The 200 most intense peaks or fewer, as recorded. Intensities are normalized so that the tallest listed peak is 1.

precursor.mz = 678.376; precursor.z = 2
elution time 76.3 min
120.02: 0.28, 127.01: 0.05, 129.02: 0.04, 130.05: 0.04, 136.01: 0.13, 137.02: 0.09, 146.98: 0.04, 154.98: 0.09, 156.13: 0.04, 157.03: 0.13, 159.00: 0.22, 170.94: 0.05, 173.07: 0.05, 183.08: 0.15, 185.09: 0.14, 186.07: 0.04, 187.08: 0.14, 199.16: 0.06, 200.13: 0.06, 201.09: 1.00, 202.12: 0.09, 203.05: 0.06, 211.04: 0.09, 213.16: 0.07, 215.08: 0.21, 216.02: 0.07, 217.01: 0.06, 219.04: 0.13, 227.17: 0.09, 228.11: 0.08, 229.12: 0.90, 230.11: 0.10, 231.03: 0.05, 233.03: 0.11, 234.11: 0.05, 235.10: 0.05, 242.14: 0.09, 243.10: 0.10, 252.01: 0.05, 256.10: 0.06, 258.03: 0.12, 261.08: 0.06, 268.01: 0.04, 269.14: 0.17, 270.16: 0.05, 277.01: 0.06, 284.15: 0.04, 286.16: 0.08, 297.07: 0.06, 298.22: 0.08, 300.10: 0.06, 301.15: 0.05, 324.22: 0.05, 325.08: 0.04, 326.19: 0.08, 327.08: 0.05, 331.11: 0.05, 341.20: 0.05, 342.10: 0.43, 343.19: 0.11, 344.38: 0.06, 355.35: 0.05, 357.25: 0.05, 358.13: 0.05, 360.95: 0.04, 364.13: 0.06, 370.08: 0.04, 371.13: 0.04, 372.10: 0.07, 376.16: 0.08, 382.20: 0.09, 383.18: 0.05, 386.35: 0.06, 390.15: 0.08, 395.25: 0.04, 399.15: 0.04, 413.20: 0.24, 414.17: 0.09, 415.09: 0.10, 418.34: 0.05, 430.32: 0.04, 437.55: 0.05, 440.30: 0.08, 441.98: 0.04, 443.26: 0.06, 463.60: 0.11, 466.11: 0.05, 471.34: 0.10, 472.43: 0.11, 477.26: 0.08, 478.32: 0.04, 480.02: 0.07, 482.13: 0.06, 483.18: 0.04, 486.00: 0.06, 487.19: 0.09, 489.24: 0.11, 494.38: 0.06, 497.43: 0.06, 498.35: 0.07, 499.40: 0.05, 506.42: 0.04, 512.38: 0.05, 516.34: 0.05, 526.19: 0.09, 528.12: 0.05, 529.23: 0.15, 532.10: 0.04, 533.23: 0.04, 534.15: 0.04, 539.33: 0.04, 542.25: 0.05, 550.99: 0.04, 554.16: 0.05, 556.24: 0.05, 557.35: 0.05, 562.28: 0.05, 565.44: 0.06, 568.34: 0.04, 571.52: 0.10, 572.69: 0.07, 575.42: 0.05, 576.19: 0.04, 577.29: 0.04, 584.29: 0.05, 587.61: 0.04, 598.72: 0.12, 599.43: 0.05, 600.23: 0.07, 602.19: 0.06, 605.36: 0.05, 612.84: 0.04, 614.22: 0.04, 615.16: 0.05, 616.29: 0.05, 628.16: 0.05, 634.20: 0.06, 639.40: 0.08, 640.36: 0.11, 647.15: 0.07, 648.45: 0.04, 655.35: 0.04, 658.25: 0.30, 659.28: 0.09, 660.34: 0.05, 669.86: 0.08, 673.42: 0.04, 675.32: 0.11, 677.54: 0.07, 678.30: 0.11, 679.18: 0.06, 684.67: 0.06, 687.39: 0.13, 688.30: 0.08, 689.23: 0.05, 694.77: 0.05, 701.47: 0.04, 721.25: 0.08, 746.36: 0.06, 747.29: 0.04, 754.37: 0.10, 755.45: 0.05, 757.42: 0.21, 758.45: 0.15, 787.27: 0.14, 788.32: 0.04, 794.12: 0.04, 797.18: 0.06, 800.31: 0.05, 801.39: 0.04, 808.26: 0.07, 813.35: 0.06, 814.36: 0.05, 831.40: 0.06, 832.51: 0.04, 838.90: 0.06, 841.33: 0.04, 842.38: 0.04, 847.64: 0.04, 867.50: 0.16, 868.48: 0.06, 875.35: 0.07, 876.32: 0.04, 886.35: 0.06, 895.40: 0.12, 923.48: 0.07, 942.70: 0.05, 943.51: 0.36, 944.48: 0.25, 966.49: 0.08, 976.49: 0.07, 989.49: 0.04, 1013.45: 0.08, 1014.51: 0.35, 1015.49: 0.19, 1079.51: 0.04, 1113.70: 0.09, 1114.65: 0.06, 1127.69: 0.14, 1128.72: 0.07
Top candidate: DILAWVEFINK(+8.01)
Estimated confidence: 0.99
Competing matches: none close
PTMs: a heavy SILAC label on K11
Chemical formula: C59[13C]6H98N12[15N]2O17
Theoretical neutral mass: 1354.7376 Da
Precursor neutral mass: 1354.737 Da
Order not fixed by the main ion series: D1-I2
Peaks accounted for: a2 (201.09), b2 (229.12), b3 (342.10), y7 (943.51), y8 (1014.51), y5 (658.25), imm F (120.02), y7 13C (944.48), b4 (413.20), imm W (159.00), y6 (757.42), y8 13C (1015.49), y2 (269.14), y4 (529.23), y9 (1127.69), y7(2+) (472.43), y5-H2O (640.36), y5 13C (659.28), b2-H2O (211.04), y3 (382.20), b4 13C (414.17), y1 (154.98), y9 13C (1128.72), b3-H2O (324.22), b4-H2O (395.25)

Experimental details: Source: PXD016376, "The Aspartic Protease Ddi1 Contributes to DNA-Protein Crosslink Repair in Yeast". Sample from Saccharomyces cerevisiae. Experimental condition: material: chromatin fraction. Digested with trypsin. The mass spectrometer used was Orbitrap Fusion, with HCD as the fragmentation method. Fragment masses are of low resolution, good to about 0.5 m/z.